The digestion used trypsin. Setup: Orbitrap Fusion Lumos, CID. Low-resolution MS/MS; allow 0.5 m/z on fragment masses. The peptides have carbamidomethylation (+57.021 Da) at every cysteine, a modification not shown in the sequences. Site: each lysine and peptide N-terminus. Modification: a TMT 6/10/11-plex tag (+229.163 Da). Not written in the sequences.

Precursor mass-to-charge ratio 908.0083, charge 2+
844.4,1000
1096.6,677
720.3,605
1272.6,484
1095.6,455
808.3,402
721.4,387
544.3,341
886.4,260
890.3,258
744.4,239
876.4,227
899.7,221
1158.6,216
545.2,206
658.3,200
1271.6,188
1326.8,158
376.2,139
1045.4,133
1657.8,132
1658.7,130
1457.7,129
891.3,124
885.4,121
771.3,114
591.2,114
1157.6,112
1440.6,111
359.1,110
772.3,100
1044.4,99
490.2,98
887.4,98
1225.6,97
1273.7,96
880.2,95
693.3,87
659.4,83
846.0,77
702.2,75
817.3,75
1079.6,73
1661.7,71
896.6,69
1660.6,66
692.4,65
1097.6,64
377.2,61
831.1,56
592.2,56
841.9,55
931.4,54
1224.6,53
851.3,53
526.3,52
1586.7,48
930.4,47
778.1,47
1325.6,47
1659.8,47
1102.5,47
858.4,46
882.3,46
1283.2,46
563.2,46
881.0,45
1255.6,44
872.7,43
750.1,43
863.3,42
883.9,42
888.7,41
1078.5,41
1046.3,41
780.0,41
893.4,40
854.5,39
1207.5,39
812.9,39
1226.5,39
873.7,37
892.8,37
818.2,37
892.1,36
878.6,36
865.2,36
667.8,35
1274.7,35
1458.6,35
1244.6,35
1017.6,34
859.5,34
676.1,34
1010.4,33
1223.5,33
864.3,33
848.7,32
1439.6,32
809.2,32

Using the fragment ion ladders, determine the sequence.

The 2+ precursor at m/z 908.0083 corresponds to a neutral mass of 1814.002 Da.

y series (read from the C-terminus; start 19.018, water plus a proton):
y1 376.2: +357.2 = K(+229.16)
y3 544.3: +168.1 = perhaps A + P (order unknown)
y4 658.3: +114.0 = N
y5 771.3: +113.0 = L/I
y6 885.4: +114.1 = N
y8 1095.6: +210.2 = perhaps L/I + P (order unknown)
y9 1224.6: +129.0 = E
Remaining mass between the last y ion and MH+: 590.4 = a gap of unknown composition

b series, reading in from the N-terminus, initial value a proton (1.007):
b1 359.1: +358.1 = E with the terminal +229.16
b2 490.2: +131.1 = M
b3 591.2: +101.0 = T
b4 720.3: +129.1 = E
b5 817.3: +97.0 = P
b6 930.4: +113.1 = L/I
b7 1044.4: +114.0 = N
b8 1157.6: +113.2 = L/I
b9 1271.6: +114.0 = N
Subtracting water and the last b ion from MH+: 525.4 = a gap of unknown composition

Partial sequence: EMTEPLNLN[168.1 Da]K. I and L are not distinguished.

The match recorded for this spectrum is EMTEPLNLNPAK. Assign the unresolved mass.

Gap 168.1 -> PA (168.090)
The whole peptide comes to 1814.001 Da, against 1814.002 measured.

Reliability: firm, 99%
Interpreted peaks: 376.2 (y1), 544.3 (y3), 658.3 (y4), 771.3 (y5), 885.4 (y6), 1095.6 (y8), 1224.6 (y9), 359.1 (b1), 490.2 (b2), 591.2 (b3), 720.3 (b4), 817.3 (b5), 930.4 (b6), 1044.4 (b7), 1157.6 (b8), 1271.6 (b9), 526.3 (y3-H2O), 1078.5 (y8-NH3), 702.2 (b4-H2O), 563.2 (a3), 692.4 (a4), 899.7 (prec-NH3^2), 592.2 (b3 iso1), 659.4 (y4 iso1), 818.2 (b5 iso1)